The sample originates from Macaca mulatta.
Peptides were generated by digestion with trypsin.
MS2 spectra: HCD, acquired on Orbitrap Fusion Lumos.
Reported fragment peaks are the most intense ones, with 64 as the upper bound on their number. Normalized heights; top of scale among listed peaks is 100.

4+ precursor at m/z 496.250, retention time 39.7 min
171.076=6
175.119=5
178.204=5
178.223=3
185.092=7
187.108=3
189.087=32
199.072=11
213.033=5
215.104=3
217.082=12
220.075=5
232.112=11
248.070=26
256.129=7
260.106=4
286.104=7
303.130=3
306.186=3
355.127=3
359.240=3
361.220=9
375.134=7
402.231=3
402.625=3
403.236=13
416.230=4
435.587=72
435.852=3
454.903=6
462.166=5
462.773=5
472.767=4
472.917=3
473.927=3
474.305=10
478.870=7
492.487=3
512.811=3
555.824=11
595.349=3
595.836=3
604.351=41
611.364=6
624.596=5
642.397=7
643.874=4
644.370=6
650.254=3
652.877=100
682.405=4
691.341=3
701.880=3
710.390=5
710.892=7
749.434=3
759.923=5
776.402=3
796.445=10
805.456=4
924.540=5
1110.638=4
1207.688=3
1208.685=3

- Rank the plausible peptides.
  1. DTSC(cam)VDPPSVKNAHIVSR	99%

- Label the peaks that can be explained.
  175.119 y1, 185.092 int(PS), 187.108 int(SV), 189.087 a2, 199.072 b2-H2O, 215.104 int(VD), 217.082 b2, 220.075 int(SC(cam)-CO), 232.112 int(C(cam)V-CO), 248.070 int(SC(cam)), 260.106 int(C(cam)V), 286.104 b3-H2O, 306.186 y5^2, 361.220 y3, 375.134 int(C(cam)VD), 403.236 y11^3, 435.587 y12^3, 462.166 int(SC(cam)VD), 462.773 y8^2, 473.927 y13^3, 474.305 y4, 555.824 y10^2, 595.349 y11-H2O^2, 595.836 y11-NH3^2, 604.351 y11^2, 611.364 y5, 643.874 y12-H2O^2, 644.370 y12-NH3^2, 652.877 y12^2, 682.405 y6, 701.880 y13-NH3^2, 710.390 y13^2, 710.892 y13^2 isotope, 759.923 y14^2, 796.445 y7, 924.540 y8, 1110.638 y10, 1207.688 y11, 1208.685 y11 isotope